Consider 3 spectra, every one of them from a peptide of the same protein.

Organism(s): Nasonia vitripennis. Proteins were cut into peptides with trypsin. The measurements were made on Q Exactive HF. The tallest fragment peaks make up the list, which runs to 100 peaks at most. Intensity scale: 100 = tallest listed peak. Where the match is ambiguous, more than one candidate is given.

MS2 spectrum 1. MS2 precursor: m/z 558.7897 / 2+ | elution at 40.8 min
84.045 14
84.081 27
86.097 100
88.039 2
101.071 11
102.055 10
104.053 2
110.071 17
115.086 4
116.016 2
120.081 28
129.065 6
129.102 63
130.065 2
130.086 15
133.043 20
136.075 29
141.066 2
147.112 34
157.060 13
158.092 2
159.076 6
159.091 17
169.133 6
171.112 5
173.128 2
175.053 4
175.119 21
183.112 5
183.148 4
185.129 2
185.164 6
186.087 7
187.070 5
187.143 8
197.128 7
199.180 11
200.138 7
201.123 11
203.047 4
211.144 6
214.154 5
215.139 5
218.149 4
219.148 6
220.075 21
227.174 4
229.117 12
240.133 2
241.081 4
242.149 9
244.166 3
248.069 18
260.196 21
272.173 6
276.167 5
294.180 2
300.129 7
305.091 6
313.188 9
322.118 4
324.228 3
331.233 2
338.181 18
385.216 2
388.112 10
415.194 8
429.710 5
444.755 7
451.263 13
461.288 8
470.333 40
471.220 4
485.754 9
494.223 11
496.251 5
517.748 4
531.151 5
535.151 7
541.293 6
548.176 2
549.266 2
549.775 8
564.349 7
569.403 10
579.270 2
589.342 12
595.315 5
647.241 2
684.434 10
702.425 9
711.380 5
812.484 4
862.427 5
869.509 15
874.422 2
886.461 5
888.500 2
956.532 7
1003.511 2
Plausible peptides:
#1 C[Carbamidomethyl]SGQDVPILK	99%
Explained peaks: 86.097 is imm L/I; 129.102 is y(1)-H2O; 470.333 is y(4); 147.112 is y(1); 84.081 is imm K-NH3; 220.075 is a(2); 260.196 is y(2); 133.043 is a(1); 248.069 is b(2); 869.509 is y(8); 130.086 is y(1)-NH3; 84.045 is imm Q-NH3; 101.071 is imm Q; 684.434 is y(6); 569.403 is y(5); 549.775 is precursor-H2O^2; 956.532 is y(9); 305.091 is b(3); 531.151 is b(5)-NH3; 812.484 is y(7); 324.228 is int. PIL; 548.176 is b(5); 88.039 is imm D; 647.241 is b(6)

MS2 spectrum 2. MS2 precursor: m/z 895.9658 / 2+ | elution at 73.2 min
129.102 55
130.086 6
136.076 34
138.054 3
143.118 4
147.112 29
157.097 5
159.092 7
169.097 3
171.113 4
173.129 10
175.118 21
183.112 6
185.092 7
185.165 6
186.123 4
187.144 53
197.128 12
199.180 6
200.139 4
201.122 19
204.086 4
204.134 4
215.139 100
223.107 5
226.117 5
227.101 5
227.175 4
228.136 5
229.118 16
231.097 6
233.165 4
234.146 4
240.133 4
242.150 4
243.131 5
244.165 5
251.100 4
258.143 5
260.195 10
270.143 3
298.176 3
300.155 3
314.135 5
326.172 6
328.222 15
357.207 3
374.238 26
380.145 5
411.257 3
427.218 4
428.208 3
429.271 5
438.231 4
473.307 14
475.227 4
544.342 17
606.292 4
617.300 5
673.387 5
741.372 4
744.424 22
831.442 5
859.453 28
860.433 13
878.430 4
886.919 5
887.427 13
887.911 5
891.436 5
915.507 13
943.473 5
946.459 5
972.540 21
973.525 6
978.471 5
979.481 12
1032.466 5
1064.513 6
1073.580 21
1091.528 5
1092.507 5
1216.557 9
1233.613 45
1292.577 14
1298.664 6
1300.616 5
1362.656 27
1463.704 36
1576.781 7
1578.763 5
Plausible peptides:
#1 TLLTEC[Carbamidomethyl]TLDAEAVNLK	99%
Explained peaks: 215.139 is b(2); 129.102 is y(1)-H2O; 187.144 is a(2); 1233.613 is y(11); 1463.704 is y(13); 147.112 is y(1); 859.453 is y(8); 1362.656 is y(12); 374.238 is y(3); 744.424 is y(7); 1073.580 is y(10); 972.540 is y(9); 201.122 is int. LD-CO; 544.342 is y(5); 229.118 is int. LD; 328.222 is b(3); 473.307 is y(4); 197.128 is b(2)-H2O; 260.195 is y(2); 1576.781 is y(14); 199.180 is int. LL-CO; 130.086 is y(1)-NH3; 231.097 is int. TE; 1300.616 is b(12)-H2O; 429.271 is b(4); 617.300 is y(11)^2; 673.387 is y(6); 228.136 is int. NL; 143.118 is int. AV-CO; 227.175 is int. LL; 200.139 is int. NL-CO; 171.113 is int. AV; 411.257 is b(4)-H2O; 300.155 is int. LDA; 357.207 is y(3)-NH3

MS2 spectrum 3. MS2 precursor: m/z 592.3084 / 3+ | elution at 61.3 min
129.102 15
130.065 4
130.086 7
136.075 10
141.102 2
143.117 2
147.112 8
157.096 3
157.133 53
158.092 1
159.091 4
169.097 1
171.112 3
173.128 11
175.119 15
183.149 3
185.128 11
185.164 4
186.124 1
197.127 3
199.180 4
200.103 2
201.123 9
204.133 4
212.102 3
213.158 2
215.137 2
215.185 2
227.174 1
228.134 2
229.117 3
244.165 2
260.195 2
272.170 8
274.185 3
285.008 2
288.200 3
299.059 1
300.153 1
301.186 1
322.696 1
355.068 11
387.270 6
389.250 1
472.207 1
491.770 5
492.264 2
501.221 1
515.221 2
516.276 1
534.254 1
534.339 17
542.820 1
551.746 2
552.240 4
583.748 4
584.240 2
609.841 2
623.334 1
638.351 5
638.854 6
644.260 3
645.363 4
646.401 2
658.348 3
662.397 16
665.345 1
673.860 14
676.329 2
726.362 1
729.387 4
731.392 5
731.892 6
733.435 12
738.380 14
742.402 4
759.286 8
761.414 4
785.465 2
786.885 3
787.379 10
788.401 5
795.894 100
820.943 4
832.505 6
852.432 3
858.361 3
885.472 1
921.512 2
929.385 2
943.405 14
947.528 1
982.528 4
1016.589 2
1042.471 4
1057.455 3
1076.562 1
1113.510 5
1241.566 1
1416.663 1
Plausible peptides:
#1 AIDENREDVAQFLVR	99%
Explained peaks: 795.894 is y(13)^2; 157.133 is a(2); 534.339 is y(4); 662.397 is y(5); 175.119 is y(1); 943.405 is b(8); 673.860 is y(11)^2; 738.380 is y(12)^2; 733.435 is y(6); 185.128 is b(2); 787.379 is y(13)-NH3^2; 201.123 is int. ID-CO; 387.270 is y(3); 832.505 is y(7); 1113.510 is b(10); 729.387 is y(12)-H2O^2; 1042.471 is b(9); 645.363 is y(5)-NH3; 185.164 is int. LV-CO; 852.432 is y(14)^2; 786.885 is y(13)-H2O^2; 274.185 is y(2); 229.117 is int. ID; 171.112 is int. VA; 213.158 is int. LV; 143.117 is int. VA-CO; 200.103 is int. AQ; 515.221 is int. DENR; 300.153 is b(3); 158.092 is y(1)-NH3; 472.207 is b(8)^2; 1241.566 is b(11); 947.528 is y(8); 665.345 is y(11)-NH3^2; 1076.562 is y(9)

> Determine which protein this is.
Ankyrin repeat and FYVE domain-containing protein 1 (100119128, A0A7M7IPU0).

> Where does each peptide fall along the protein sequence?
AIDENREDVAQFLVR (693-707), TLLTECTLDAEAVNLK (951-966), CSGQDVPILK (1098-1107).

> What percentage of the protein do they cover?
Covered: 41 of 1129 residues = 4%.